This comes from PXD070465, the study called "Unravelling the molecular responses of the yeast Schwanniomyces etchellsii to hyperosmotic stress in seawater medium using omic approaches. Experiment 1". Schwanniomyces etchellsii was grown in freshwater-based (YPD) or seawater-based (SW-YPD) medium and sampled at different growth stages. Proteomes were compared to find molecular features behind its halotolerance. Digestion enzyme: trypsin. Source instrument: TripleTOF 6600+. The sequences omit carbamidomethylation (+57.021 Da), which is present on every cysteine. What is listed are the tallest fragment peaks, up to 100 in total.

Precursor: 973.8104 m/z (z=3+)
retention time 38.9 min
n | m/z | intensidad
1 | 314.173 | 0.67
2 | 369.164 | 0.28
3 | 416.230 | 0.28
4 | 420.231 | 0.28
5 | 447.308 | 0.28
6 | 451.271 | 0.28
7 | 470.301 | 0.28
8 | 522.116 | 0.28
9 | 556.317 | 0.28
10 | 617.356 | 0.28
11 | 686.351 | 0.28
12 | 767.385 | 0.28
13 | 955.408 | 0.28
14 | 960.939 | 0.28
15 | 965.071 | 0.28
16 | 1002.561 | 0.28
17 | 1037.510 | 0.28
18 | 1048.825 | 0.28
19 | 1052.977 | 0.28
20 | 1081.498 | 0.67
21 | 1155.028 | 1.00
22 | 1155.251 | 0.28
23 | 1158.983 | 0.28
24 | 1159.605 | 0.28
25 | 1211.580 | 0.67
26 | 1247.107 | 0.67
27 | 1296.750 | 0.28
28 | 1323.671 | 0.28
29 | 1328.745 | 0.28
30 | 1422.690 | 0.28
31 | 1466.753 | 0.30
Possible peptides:
1. AEIIALFGGQGNTDEYFEELRDLYR [90%]
Formula: C131H195N33O43
Calculated mass: 2918.4087 Da
Intensity explained: 39%
Backbone bonds with an ion: 7 of 24
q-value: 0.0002
Matched peaks: b3 at 314.173 | y3 at 451.271 | y17^2 at 1052.977 | y18^2 at 1081.498 | y19^2 at 1155.028 | y20^2 at 1211.580 | y21^2 at 1247.107